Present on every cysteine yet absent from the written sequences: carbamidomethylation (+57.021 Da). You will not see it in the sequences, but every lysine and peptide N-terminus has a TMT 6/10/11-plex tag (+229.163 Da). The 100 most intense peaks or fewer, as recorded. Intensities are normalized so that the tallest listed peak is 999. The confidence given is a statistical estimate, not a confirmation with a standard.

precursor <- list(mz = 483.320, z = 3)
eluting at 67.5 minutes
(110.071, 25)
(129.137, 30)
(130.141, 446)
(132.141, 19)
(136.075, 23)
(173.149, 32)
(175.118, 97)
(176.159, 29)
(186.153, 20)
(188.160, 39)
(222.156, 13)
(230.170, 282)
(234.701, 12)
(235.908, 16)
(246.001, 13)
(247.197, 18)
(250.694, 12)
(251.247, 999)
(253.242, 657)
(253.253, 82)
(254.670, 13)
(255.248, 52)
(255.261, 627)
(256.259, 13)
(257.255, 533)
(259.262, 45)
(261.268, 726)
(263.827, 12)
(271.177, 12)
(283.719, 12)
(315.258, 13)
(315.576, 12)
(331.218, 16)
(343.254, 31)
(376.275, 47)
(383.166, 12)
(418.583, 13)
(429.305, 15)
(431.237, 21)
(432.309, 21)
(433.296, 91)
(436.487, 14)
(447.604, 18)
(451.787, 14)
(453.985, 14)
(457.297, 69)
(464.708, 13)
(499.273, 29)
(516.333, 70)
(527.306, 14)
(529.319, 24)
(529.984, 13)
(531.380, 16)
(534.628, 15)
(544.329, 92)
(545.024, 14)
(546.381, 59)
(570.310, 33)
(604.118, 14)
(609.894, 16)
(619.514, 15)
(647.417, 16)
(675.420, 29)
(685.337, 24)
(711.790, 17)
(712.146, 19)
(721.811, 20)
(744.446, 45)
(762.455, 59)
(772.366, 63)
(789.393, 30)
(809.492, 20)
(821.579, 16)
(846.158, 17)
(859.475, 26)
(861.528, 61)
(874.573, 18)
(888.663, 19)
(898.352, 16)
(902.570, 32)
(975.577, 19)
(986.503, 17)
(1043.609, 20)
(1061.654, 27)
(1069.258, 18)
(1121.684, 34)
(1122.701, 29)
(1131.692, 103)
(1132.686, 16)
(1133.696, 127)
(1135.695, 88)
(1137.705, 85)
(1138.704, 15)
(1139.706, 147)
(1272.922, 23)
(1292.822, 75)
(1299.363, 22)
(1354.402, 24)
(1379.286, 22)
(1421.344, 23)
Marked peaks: y_1 +K = 376.275, y_2 +G = 433.296, y_3 +I = 546.381, y_4 +E = 675.420, y_5 +S = 762.455, y_6 +V = 861.528, b_4 = 902.570, b_4^2 = 451.787, y_5-H2O = 744.446, a_4 = 874.573, whole tag = 230.170, reporter = 129.137, reporter = 130.141
Top candidate: KVSEIGK
Confidence: 90%
PTMs: only the fixed ones
Elemental formula: C57[13C]12H121N12[15N]3O17
Intensity explained: 17%
From protein: Cilia- and flagella-associated protein 43 (MGAL_10B058930, A0A8B6DYY6)
Protein positions: 1089-1095
Species: Mytilus galloprovincialis

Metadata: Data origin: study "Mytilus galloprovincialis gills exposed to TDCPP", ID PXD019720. Species of origin: Mytilus galloprovincialis. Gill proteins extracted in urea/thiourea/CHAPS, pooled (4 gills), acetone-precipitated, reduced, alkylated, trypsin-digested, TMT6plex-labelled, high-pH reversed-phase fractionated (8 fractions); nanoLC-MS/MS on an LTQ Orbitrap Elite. The proteins were cleaved with trypsin. MS instrument: LTQ Orbitrap Elite.